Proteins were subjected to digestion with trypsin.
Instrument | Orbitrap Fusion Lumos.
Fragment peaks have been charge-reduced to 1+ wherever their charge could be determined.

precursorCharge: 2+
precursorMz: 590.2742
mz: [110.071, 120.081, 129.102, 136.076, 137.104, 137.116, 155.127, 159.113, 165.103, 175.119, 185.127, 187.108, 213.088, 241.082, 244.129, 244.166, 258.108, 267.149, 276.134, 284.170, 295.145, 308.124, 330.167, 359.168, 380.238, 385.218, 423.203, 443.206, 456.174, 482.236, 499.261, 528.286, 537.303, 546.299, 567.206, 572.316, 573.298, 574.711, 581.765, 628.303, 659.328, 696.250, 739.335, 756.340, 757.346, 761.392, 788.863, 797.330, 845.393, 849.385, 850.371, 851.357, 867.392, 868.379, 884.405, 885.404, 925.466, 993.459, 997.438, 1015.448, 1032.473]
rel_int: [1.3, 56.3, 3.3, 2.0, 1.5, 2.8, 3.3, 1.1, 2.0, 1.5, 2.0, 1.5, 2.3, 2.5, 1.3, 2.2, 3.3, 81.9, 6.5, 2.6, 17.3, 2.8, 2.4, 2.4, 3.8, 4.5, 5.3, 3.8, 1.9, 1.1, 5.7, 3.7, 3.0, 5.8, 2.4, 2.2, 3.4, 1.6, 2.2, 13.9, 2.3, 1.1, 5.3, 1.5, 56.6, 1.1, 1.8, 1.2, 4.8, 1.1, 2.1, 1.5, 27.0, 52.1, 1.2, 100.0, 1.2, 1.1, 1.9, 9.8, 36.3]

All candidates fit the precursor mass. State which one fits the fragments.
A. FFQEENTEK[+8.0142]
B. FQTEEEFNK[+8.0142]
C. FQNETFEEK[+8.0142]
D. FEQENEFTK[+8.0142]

A (FFQEENTEK[+8.0142]). How many b and y ions does each candidate match? 11 for A, 3 for B, 4 for C and 2 for D.

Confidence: secure
Annotated peaks:
* 120.081 = imm(F)
* 137.116 = y1-H2O
* 155.127 = y1
* 258.108 = QE internal
* 267.149 = a2
* 276.134 = FQ internal
* 284.170 = y2
* 295.145 = b2
* 385.218 = y3
* 423.203 = b3
* 443.206 = y7²⁺
* 482.236 = y4-NH3
* 499.261 = y4
* 581.765 = p-NH3²⁺
* 628.303 = y5
* 739.335 = y6-H2O
* 757.346 = y6
* 867.392 = y7-H2O
* 868.379 = y7-NH3
* 885.404 = y7
* 1015.448 = y8-NH3
* 1032.473 = y8